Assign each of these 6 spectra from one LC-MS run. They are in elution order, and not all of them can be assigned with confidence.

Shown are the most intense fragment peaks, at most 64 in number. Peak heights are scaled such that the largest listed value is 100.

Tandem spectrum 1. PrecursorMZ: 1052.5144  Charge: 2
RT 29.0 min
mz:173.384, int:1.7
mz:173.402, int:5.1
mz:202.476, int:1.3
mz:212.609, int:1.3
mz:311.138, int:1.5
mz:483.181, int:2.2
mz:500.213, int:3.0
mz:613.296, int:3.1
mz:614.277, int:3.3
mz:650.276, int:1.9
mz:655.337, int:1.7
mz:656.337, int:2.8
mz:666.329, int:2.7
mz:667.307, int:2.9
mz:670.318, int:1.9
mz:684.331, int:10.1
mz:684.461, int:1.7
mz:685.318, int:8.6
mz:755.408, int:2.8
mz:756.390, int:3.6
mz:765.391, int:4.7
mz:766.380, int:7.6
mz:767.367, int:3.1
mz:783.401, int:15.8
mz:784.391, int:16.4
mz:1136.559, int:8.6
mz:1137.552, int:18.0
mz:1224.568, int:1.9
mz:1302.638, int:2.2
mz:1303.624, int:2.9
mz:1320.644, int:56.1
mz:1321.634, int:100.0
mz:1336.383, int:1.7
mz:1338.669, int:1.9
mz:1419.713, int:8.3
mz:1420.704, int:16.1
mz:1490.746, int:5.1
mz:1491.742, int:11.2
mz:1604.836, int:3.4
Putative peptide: unidentified

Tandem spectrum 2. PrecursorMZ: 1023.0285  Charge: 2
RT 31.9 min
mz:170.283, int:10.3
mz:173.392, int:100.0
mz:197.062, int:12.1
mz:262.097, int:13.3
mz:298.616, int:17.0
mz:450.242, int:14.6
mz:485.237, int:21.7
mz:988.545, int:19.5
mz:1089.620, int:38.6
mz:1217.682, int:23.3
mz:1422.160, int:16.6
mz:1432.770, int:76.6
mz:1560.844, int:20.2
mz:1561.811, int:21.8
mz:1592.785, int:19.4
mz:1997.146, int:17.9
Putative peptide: GAQDLQGSAQTSSAN[+0.9840]LAIIAK
Estimated probability: 50%
Lower-ranked matches: n/a
Peaks accounted for:
485.237: b5
1089.620: y11
1217.682: y12
1432.770: y15

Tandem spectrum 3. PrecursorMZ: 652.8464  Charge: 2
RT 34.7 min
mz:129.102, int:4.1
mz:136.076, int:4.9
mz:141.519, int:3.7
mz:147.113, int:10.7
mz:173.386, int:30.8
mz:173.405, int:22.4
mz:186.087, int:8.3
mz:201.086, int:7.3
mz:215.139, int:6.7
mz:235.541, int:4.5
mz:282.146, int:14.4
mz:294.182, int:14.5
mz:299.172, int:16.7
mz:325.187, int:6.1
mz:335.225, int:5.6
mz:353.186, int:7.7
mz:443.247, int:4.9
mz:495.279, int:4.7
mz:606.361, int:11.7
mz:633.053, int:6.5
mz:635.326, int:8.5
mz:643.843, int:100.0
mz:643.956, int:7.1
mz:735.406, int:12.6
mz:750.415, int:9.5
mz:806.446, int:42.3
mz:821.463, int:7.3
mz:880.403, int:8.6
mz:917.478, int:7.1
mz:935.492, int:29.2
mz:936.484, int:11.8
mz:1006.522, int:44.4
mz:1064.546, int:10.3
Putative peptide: QGLAEAQ[+0.9840]QALFK
Estimated probability: 95%
Lower-ranked matches: n/a
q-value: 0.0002
Protein match: Membrane protein insertase YidC (yidC, A0A0D8FU09)
Peaks accounted for:
129.102: y1-H2O
147.113: y1
186.087: b2
201.086: int. AE
282.146: b3-NH3
294.182: y2
299.172: b3
353.186: b4-NH3
606.361: y5
643.843: p-H2O²⁺
735.406: y6
806.446: y7
917.478: y8-H2O
935.492: y8
1006.522: y9

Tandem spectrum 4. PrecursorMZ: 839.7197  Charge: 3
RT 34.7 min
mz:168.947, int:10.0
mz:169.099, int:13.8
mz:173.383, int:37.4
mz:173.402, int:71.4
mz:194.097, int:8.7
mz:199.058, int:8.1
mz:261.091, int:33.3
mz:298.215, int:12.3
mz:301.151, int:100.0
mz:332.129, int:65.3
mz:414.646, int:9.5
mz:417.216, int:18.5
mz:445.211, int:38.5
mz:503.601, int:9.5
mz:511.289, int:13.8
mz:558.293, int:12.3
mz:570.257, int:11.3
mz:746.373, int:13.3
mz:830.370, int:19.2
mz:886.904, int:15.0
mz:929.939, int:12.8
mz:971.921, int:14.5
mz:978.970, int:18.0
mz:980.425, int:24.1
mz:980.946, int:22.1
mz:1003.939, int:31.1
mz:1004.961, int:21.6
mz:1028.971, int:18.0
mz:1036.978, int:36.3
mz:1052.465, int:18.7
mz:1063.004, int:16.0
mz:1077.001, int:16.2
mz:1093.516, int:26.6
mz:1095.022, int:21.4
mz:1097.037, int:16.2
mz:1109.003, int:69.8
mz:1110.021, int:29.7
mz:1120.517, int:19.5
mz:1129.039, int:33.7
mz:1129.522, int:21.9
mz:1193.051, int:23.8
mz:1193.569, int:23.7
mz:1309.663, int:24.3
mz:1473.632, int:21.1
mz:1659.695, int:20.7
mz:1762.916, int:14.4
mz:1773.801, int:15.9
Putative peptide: MEAIIWDEGM[+15.9949]GDKFHTEPIPAN
Estimated probability: 75%
Lower-ranked matches: MEAIIW[+15.9949]DEGMGDKFHTEPIPAN, probability 15%
Localization is not certain.
Protein match: Elongation factor G (fusA2, A0A0D8FXL9)
Peaks accounted for, taking the likeliest candidate:
169.099: int. PA
261.091: b2
298.215: int. AII
301.151: y3
332.129: b3
417.216: a4
445.211: b4
511.289: y5
558.293: b5
971.921: y17-NH3²⁺
980.425: y17²⁺
1003.939: b17²⁺
1036.978: y18²⁺
1052.465: b18²⁺
1093.516: y19²⁺
1097.037: y20-CH4SO²⁺
1109.003: b19²⁺
1120.517: y20-NH3²⁺
1129.039: y20²⁺
1193.051: b21²⁺
1193.569: y21²⁺
1773.801: y16

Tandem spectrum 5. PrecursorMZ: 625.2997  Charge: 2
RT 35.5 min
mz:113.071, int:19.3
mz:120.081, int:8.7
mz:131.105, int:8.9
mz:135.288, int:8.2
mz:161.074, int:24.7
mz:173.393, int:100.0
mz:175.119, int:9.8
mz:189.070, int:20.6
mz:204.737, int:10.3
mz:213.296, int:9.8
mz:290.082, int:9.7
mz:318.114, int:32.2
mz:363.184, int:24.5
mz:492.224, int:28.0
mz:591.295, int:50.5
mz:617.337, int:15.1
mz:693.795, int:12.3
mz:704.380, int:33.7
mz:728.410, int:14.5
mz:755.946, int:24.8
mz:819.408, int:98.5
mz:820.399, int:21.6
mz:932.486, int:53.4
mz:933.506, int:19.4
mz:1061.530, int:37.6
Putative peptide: GMEIDLVEGMR
Estimated probability: 99%
Lower-ranked matches: n/a
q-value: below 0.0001
Protein match: Chaperonin GroEL (groL2, A0A0D8FWT3)
Peaks accounted for:
161.074: a2
175.119: y1
189.070: b2
318.114: b3
363.184: y3
492.224: y4
591.295: y5
704.380: y6
819.408: y7
932.486: y8
1061.530: y9

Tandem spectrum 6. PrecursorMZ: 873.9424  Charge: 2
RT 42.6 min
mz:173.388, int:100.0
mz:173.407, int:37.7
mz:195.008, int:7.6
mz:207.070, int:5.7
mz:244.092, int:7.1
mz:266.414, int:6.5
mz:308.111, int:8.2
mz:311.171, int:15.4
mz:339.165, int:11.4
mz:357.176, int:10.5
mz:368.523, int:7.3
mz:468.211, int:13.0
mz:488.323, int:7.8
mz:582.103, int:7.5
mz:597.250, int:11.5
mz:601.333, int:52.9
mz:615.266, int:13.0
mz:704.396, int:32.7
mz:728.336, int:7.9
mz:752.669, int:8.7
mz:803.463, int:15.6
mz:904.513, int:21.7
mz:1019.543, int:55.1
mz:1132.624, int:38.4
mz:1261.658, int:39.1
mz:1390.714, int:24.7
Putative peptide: EGGLEELDTVSESLRL
Estimated probability: 99%
Lower-ranked matches: n/a
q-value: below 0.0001
Protein match: DNA recombination protein RmuC (rmuC, A0A0D8FXR2)
Peaks accounted for:
244.092: b3
339.165: b4-H2O
357.176: b4
468.211: b5-H2O
488.323: y4
597.250: b6-H2O
615.266: b6
704.396: y6
728.336: b7
803.463: y7
904.513: y8
1019.543: y9
1132.624: y10
1261.658: y11
1390.714: y12

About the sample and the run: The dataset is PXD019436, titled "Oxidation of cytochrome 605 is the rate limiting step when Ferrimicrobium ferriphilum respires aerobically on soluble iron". The sample was prepared from Ferrimicrobium acidiphilum DSM 19497. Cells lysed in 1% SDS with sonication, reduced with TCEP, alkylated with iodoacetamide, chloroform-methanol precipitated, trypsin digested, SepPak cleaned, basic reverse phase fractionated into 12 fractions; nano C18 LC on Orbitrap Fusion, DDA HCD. Conditions of this sample: run type: fraction series; strain: DSM 19497; material: cells; fraction: basic reverse phase fraction 07. The peptides result from digestion with trypsin. Instrument: Orbitrap Fusion (fragmentation by HCD).